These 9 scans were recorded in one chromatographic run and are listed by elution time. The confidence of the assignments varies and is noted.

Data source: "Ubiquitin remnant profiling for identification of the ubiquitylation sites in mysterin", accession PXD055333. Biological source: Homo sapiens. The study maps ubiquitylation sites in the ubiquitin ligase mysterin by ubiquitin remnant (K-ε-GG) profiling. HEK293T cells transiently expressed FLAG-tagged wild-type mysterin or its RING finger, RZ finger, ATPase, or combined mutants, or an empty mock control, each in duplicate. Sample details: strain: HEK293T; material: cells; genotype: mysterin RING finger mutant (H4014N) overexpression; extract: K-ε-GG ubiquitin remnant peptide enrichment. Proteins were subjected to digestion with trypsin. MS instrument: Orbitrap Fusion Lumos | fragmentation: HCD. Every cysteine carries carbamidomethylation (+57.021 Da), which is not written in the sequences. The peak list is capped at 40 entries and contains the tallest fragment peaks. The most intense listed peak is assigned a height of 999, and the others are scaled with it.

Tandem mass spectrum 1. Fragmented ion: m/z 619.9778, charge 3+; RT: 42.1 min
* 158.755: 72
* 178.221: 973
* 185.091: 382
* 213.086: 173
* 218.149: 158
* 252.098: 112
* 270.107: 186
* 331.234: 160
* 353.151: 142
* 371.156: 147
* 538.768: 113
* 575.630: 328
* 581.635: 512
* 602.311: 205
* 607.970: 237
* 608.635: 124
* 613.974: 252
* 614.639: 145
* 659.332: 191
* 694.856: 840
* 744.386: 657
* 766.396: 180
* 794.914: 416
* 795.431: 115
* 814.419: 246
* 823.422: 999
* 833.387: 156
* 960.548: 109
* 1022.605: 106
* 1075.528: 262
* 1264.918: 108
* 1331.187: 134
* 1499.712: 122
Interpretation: DPGTVANKK(+114.04)EEEDLAK
Conf.: 85%
Alternatives: DPGTVANK(+114.04)KEEEDLAK (10%)
The doubt is over which residue is modified.
Molecular formula: C77H128N22O31
Mass error: -0.0 ppm
Matched intensity: 68%
Backbone bonds with an ion: 11 of 15
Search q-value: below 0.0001
Marked peaks, taking the likeliest candidate: 185.091 a2; 213.086 b2; 218.149 y2; 252.098 b3-H2O; 270.107 b3; 331.234 y3; 353.151 b4-H2O; 371.156 b4; 581.635 y15^3; 602.311 y9^2; 613.974 precursor-H2O^3; 659.332 y10^2; 694.856 y11^2; 744.386 y12^2; 794.914 y13^2; 814.419 y14-H2O^2; 823.422 y14^2; 833.387 y7; 1075.528 y8

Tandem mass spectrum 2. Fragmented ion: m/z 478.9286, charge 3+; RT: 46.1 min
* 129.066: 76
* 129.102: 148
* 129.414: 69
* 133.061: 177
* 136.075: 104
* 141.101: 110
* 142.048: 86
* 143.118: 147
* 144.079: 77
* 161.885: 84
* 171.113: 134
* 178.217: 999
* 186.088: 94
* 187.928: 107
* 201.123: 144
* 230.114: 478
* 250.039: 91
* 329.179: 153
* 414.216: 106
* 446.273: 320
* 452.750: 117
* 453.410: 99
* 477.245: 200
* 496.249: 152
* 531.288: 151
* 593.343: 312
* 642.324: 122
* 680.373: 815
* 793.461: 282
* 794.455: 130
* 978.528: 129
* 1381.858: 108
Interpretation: TQVAGGQLSFK(+114.04)GK
Conf.: 95%
Molecular formula: C62H103N19O20
Mass error: +0.9 ppm
Matched intensity: 60%
Backbone bonds with an ion: 7 of 12
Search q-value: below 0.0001
Marked peaks: 129.066 AG internal; 129.102 y1-H2O; 143.118 VA-CO internal; 171.113 VA internal; 186.088 GQ internal; 201.123 LS internal; 230.114 b2; 329.179 b3; 446.273 y3; 452.750 y7-NH3^2; 477.245 SFK(+114.04) internal; 496.249 b6-H2O; 593.343 y4; 642.324 b7; 680.373 y5; 793.461 y6; 978.528 y8

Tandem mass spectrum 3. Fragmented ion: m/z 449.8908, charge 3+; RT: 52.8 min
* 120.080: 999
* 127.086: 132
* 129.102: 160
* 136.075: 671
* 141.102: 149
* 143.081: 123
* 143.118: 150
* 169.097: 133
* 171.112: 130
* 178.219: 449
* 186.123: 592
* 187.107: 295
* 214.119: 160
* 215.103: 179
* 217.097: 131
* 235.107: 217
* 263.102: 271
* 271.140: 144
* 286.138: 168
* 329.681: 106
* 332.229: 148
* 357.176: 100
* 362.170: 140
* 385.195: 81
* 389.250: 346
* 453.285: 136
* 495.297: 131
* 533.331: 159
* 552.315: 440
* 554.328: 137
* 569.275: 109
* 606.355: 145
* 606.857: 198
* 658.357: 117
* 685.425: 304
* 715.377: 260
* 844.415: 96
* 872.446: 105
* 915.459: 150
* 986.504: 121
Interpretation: FDVAAEYYK(+114.04)K
Conf.: 95%
Molecular formula: C63H90N14O19
Mass error: -0.1 ppm
Matched intensity: 58%
Backbone bonds with an ion: 7 of 9
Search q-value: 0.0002
Marked peaks: 120.080 imm. F; 129.102 y1-H2O; 136.075 imm. Y; 143.081 AA internal; 143.118 VA-CO internal; 171.112 VA internal; 187.107 DV-CO internal; 215.103 DV internal; 235.107 a2; 263.102 b2; 286.138 DVA internal; 357.176 DVAA internal; 362.170 b3; 389.250 y2; 552.315 y3; 569.275 YYK(+114.04) internal; 715.377 y4; 844.415 y5; 915.459 y6; 986.504 y7

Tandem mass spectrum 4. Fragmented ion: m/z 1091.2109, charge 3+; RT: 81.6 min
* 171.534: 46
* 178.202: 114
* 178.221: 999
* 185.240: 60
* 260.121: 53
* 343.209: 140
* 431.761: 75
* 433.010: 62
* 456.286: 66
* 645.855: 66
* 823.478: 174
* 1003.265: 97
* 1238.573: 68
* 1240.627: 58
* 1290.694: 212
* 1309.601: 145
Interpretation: APK(+114.04)SVTDYDFAPFLNNSPQQNPAAQIPAR
Conf.: 60%
Alternatives: anything else (40%)
Marked peaks: 343.209 y3; 456.286 y4; 645.855 y12^2; 823.478 y8; 1238.573 b10; 1290.694 y12; 1309.601 b11

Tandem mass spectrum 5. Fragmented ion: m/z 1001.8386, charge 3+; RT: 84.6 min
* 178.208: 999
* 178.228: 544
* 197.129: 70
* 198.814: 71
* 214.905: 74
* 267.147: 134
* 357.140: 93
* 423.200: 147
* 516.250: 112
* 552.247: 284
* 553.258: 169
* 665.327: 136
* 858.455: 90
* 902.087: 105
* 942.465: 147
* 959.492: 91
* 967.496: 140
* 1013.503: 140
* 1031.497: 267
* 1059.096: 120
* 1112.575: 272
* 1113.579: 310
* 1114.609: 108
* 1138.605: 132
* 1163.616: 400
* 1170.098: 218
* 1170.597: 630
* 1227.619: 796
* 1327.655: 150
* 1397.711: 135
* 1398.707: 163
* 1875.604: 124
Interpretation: FFQELPGSDPVFK(+114.04)AVPVPNM(+15.99)TPSGVGR
Conf.: 60%
Alternatives: anything else (40%)
Marked peaks: 267.147 a2; 357.140 PGSD internal; 423.200 b3; 516.250 y10^2; 552.247 b4; 553.258 PGSDPV internal; 665.327 b5; 967.496 y10-CH4SO; 1031.497 y10; 1112.575 y21-H2O^2; 1163.616 y12-CH4SO; 1170.098 y22^2; 1227.619 y12; 1397.711 y14; 1398.707 y14 isotope

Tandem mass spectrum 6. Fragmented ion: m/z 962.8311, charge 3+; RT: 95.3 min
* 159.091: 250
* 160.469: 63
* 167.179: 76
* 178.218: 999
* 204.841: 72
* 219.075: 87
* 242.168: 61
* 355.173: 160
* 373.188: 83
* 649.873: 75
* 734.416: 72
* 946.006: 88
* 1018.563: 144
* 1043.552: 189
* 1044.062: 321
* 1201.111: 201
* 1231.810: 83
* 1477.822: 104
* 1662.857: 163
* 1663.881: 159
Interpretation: VSWLGEEPVAGVWSEK(+114.04)GQVEVFALR
Conf.: 90%
Molecular formula: C132H200N34O39
Mass error: +0.1 ppm
Matched intensity: 46%
Backbone bonds with an ion: 6 of 24
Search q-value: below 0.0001
Marked peaks: 159.091 imm. W; 355.173 b3-H2O; 373.188 b3; 734.416 y6; 1018.563 y9; 1043.552 y18^2; 1044.062 y18^2 isotope; 1201.111 y21^2; 1662.857 y13

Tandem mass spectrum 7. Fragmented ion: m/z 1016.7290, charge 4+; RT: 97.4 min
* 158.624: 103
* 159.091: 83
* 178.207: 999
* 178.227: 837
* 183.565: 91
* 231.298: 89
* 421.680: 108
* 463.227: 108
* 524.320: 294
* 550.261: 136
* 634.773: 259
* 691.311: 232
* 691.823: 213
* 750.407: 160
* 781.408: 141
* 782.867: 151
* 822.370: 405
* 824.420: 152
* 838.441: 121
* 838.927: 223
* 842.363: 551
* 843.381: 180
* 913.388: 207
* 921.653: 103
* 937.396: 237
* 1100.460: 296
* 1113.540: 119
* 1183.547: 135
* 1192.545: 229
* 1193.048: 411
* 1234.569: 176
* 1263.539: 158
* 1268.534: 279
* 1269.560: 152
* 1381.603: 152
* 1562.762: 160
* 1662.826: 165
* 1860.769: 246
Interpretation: LQAEWHDSDWILSVPAK(+114.04)LPEIEEYYDGNTSSNSR
Conf.: 90%
Molecular formula: C179H263N47O62
Mass error: -0.1 ppm
Matched intensity: 43%
Backbone bonds with an ion: 10 of 33
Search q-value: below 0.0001
Marked peaks: 159.091 imm. W; 463.227 y4; 524.320 PAK(+114.04)L internal; 550.261 y5; 634.773 b10^2; 691.311 b11^2; 782.867 b13-NH3^2; 822.370 y8; 937.396 y9; 1100.460 y10; 1183.547 y20-H2O^2; 1192.545 y20^2; 1193.048 y20^2 isotope; 1263.539 y11; 1268.534 b10; 1381.603 b11; 1860.769 y16

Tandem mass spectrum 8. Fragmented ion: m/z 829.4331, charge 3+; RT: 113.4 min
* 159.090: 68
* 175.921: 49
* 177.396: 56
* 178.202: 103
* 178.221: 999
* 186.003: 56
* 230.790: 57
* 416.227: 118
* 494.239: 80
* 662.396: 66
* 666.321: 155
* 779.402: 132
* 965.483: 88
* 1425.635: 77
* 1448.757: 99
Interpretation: (-17.03)-QIWTVNEALIQK(+114.04)WLSYPSGR
Conf.: 90%
Molecular formula: C115H172N30O32
Mass error: +0.8 ppm
Matched intensity: 34%
Backbone bonds with an ion: 5 of 19
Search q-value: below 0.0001
Marked peaks: 159.090 imm. W; 416.227 y4; 494.239 b4-H2O; 666.321 y6; 779.402 y7; 965.483 y8; 1448.757 y11

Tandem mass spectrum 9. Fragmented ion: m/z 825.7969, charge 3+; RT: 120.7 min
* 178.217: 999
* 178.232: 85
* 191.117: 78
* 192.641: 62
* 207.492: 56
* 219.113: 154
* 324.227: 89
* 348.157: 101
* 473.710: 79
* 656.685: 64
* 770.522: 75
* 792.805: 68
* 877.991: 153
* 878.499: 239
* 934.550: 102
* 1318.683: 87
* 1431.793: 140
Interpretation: FAEFLLPLLIEK(+114.04)VDSEVLSAK
Conf.: 70%
Alternatives: FAEFLLPLLIEKVDSEVLSAK(+114.04) (15%)
The doubt is over which residue is modified.
Marked peaks, taking the likeliest candidate: 191.117 a2; 219.113 b2; 324.227 LLP internal; 348.157 b3; 877.991 y15^2; 878.499 y15^2 isotope; 934.550 y16^2; 1318.683 y11; 1431.793 y12